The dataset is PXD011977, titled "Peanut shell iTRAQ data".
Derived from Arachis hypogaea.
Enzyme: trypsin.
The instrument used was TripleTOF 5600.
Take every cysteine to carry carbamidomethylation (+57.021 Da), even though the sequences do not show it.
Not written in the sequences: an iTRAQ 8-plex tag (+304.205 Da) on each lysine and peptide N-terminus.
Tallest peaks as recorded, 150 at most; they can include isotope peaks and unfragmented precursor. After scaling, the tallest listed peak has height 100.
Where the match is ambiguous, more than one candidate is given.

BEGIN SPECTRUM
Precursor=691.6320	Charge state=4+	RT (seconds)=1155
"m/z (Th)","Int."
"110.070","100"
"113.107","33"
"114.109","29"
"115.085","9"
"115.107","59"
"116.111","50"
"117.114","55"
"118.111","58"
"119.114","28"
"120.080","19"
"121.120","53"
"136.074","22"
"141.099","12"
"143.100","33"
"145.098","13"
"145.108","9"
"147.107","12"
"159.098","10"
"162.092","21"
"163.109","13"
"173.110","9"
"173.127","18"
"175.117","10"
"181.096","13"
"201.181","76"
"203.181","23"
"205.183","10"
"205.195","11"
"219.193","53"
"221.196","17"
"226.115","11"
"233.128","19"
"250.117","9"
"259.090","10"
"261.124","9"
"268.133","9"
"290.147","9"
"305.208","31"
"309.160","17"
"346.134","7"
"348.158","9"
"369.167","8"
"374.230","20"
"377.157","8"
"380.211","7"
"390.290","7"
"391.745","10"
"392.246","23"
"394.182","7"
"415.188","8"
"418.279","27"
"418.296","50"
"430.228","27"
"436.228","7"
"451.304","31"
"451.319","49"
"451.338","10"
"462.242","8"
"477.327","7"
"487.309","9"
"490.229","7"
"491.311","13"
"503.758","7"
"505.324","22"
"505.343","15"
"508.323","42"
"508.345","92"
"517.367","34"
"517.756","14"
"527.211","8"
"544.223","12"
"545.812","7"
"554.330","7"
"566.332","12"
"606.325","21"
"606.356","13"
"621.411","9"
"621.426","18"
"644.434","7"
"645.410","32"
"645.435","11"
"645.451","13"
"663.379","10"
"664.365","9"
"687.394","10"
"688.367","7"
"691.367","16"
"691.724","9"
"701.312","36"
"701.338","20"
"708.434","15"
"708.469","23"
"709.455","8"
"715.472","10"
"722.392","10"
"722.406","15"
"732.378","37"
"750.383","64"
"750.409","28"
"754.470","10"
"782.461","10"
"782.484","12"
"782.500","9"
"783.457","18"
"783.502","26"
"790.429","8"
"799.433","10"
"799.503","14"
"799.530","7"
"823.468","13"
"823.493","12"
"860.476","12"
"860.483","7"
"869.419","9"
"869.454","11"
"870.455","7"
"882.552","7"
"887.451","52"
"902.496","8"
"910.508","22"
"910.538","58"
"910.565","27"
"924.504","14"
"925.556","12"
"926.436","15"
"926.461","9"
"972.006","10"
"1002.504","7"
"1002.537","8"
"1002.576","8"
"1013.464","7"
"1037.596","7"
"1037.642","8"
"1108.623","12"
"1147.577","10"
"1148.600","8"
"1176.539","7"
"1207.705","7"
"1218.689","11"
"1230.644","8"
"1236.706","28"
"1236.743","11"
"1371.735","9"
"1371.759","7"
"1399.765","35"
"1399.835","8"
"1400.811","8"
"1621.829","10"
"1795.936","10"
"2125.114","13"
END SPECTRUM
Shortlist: {"LVQHQPTQYPTSEELSIGK": "very strong, 99%"}
Monoisotopic mass: 2762.5064 Da
Mass error: -2.7 ppm
Explained intensity: 38%
Bond coverage: 14 of 18
Fragment matches: Imm-H 110.07, tag reporter 113.11, tag reporter 114.11, tag reporter 115.11, tag reporter 116.11, tag reporter 117.11, tag reporter 118.11, tag reporter 119.11, tag reporter 121.12, Imm-Y 136.07, b4++ 391.75, internal-QHQ 394.18, b1 418.30, y1 451.32, internal-PTQY 490.23, y2-NH3 491.31, y2 508.35, b2 517.37, internal-PTSEE 544.22, b7-H2O++ 545.81, y3 621.43, b3 645.44, y4 708.47, b4 782.48, b11-H2O++ 790.43, b11++ 799.43, a5 882.55, b5 910.54, b14++ 972.01, b7 1108.62, b18-NH3++ 1148.60, b8-H2O 1218.69, b8 1236.71, b9 1399.77, b13-H2O 1795.94, b16-H2O 2125.11